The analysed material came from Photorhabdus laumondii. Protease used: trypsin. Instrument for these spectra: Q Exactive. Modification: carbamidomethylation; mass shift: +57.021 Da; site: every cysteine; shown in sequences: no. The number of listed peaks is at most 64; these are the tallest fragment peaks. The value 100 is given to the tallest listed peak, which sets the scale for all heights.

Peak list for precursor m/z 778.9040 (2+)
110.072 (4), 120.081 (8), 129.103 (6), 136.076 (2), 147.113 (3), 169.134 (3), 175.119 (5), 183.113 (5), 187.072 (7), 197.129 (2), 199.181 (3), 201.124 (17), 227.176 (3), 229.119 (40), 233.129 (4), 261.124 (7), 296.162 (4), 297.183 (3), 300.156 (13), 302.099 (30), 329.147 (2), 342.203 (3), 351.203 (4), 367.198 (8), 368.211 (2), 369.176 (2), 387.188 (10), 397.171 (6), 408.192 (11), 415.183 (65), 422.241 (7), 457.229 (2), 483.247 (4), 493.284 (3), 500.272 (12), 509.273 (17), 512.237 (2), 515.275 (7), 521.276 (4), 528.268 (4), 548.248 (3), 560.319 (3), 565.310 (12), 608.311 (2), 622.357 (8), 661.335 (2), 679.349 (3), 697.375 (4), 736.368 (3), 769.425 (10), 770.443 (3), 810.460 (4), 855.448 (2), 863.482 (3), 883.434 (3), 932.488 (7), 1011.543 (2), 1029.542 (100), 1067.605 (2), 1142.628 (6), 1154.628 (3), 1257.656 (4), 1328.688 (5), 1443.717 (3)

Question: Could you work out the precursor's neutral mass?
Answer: With 1.00728 as the proton mass, (m/z − 1.00728) × 2 = 1555.793 Da.

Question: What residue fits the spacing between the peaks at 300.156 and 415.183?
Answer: Here the gap is 115.027, a match for aspartate (D) with its residue mass of 115.027.

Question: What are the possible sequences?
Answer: IDADIPYFISAGFK
Confidence: 0.99

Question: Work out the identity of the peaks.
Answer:
147.11 → y1
351.20 → y3
422.24 → y4
509.27 → y5
622.36 → y6
769.43 → y7
932.49 → y8
1029.54 → y9
515.28 → y9(2+)
1142.63 → y10
1257.66 → y11
1328.69 → y12
1443.72 → y13
229.12 → b2
300.16 → b3
415.18 → b4
528.27 → b5
129.10 → y1-18
397.17 → b4-18
201.12 → a2
387.19 → a4
500.27 → a5
187.07 → DA internal
233.13 → PY-28 internal
261.12 → PY internal
302.10 → DAD internal
408.19 → PYF internal
521.28 → IPYF internal
608.31 → PYFIS internal
679.35 → PYFISA internal
120.08 → imm F
136.08 → imm Y

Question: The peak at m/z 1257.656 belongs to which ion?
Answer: The signal at m/z 1257.656 corresponds to y11, namely the last 11 residues (DIPYFISAGFK), charge 1+.

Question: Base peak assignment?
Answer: The ion at m/z 1029.542 is y9, corresponding to the last 9 residues (PYFISAGFK), charge 1+.

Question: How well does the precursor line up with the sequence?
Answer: The calculated value is m/z 778.9034, and the resulting error is +0.8 ppm.